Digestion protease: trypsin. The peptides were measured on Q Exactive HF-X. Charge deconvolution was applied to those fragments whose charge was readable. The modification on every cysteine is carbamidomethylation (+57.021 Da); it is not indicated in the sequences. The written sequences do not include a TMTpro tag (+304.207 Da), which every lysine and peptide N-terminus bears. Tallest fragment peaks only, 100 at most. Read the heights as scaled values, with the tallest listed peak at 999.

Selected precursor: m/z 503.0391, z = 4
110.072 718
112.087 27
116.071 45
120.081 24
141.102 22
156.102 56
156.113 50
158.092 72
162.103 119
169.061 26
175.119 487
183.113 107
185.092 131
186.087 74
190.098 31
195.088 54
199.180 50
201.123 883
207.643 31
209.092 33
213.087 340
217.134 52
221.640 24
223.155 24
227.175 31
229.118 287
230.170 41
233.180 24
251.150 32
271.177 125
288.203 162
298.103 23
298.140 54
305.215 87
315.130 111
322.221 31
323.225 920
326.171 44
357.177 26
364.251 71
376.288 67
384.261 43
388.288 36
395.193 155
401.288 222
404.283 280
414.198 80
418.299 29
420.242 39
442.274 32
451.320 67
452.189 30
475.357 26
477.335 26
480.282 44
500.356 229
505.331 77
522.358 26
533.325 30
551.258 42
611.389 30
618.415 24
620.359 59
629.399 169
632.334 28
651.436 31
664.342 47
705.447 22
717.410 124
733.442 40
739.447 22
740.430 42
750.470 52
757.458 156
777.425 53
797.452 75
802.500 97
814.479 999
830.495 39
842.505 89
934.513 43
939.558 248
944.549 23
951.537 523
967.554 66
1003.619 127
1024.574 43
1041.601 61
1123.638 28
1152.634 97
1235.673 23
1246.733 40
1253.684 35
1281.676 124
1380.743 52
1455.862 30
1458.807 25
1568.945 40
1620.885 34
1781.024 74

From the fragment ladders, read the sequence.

Precursor neutral mass is 2008.127 Da (m/z 503.0391, charge state 4+).

From the C-terminus, the y series, with water plus one proton (19.018) as its origin:
y1 175.119: +156.101 = R
y2 288.203: +113.084 = L/I
y3 401.288: +113.085 = L/I
y4 500.356: +99.068 = V
y5 629.399: +129.043 = E
y6 757.458: +128.059 = Q
y7 814.479: +57.021 = G
y8 951.537: +137.058 = H
From the final y ion to the full peptide (MH+): 1057.60 = residues not identified by this step

b ladder, starting at 1.007 for a proton, read from the N-terminus:
b1 404.283: +403.276 = V with the terminal +304.21
b2 533.325: +129.042 = E
b? 1380.743: +847.418 = residues not identified by this step

Given the precursor mass, the b ion at 533.325 and the y ion at 951.537 break bonds that are 525.28 apart: residues not identified by this step

So far the sequence reads VE[gap 525.28]HGQEVLLR, with masses in place of the unread parts. I and L are not distinguished.

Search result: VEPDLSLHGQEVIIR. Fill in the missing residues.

525.28 Da is PDLSL, whose residues add up to 525.280.
Its calculated mass is 2008.128 Da, and the precursor gives 2008.127.

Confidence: firm, 99%
Ions assigned:
* 175.119 = y1
* 288.203 = y2
* 401.288 = y3
* 500.356 = y4
* 629.399 = y5
* 757.458 = y6
* 814.479 = y7
* 951.537 = y8
* 404.283 = b1
* 533.325 = b2
* 1380.743 = b10
* 158.092 = y1-NH3
* 271.177 = y2-NH3
* 384.261 = y3-NH3
* 611.389 = y5-H2O
* 739.447 = y6-H2O
* 740.430 = y6-NH3
* 797.452 = y7-NH3
* 934.513 = y8-NH3
* 1246.733 = y11-H2O
* 1458.807 = y13-H2O
* 376.288 = a1
* 505.331 = a2
* 183.113 = internal-LS-H2O
* 185.092 = internal-PD-CO
* 186.087 = internal-GQ
* 195.088 = internal-HG
* 199.180 = internal-II-CO
* 201.123 = internal-LS
* 213.087 = internal-PD
* 223.155 = internal-LH-CO
* 227.175 = internal-II
* 229.118 = internal-DL
* 251.150 = internal-LH
* 315.130 = internal-GQE
* 326.171 = internal-PDL
* 357.177 = internal-QEV
* 414.198 = internal-GQEV
* 452.189 = internal-HGQE
* 110.072 = immonium H
* 112.087 = immonium R-NH3
* 305.215 = whole tag